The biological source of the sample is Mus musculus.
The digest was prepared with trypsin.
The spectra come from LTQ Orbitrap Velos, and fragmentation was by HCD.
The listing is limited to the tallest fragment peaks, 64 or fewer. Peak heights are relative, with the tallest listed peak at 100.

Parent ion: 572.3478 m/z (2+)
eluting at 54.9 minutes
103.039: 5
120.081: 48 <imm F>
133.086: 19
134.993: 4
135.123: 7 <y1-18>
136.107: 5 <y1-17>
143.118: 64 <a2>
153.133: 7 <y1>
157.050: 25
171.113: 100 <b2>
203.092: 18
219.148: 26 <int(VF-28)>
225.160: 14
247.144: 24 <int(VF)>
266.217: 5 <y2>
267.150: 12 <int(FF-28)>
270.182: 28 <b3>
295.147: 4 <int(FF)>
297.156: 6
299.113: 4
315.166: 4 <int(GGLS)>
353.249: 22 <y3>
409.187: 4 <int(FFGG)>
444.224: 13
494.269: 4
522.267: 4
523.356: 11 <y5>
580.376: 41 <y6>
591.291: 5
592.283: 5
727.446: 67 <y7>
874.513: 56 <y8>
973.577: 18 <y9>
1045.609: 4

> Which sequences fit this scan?
VAVFFGGLSIK[Label:13C(6)], 99%

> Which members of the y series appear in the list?
y1, y2, y3, y5, y6, y7, y8 and y9.

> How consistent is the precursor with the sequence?
Theoretical m/z 572.3470; mass error +1.3 ppm.

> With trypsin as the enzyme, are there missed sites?
None present.